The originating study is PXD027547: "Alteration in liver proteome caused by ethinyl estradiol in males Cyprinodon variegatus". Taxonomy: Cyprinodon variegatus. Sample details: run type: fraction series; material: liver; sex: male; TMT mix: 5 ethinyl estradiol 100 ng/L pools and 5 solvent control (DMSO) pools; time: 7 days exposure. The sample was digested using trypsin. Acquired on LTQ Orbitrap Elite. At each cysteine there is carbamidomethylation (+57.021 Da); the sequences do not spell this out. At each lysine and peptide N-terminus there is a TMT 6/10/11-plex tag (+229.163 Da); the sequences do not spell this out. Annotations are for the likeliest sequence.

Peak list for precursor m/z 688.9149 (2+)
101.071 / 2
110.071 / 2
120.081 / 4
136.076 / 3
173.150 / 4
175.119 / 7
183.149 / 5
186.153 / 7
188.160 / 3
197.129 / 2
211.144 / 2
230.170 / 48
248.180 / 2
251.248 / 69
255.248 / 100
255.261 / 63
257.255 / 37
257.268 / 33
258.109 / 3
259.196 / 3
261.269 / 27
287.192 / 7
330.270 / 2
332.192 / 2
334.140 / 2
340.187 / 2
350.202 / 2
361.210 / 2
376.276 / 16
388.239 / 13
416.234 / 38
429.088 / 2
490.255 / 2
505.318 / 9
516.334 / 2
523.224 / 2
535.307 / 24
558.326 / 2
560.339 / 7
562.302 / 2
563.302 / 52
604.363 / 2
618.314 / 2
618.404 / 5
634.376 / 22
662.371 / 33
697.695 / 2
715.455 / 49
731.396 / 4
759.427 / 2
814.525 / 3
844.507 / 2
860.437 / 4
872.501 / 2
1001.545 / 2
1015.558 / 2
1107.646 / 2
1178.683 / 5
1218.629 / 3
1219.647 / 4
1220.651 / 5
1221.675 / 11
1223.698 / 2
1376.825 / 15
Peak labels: y1 +K = 376.276; y2 +E = 505.318; y3 +L = 618.404; y4 +P = 715.455; y5 +V = 814.525; b1 +G = 287.192; b2 +E = 416.234; b3 +F = 563.302; b4 +V = 662.371; b5 +P = 759.427; b6 +L = 872.501; b7 +E = 1001.545; a1 = 259.196; a2 = 388.239; a3 = 535.307; a4 = 634.376; a6 = 844.507; precursor = 1376.825; int PLE = 340.187; immonium F = 120.081; tag ion = 230.170
Putative peptide: GEFVPLEK
Confidence: 99%
Mods: only the fixed ones
Chemical formula: C59[13C]8H107N11[15N]2O17
Theoretical neutral mass: 1375.8117 Da
Precursor mass error: +2.6 ppm
Explained intensity: 44%
Backbone bonds with an ion: 7 of 7
Source protein: Glyoxylate reductase/hydroxypyruvate reductase (A0A3Q2E2E1)
Organism: Cyprinodon variegatus
Measured neutral mass: 1375.815 Da
Residues whose order the peaks leave open: none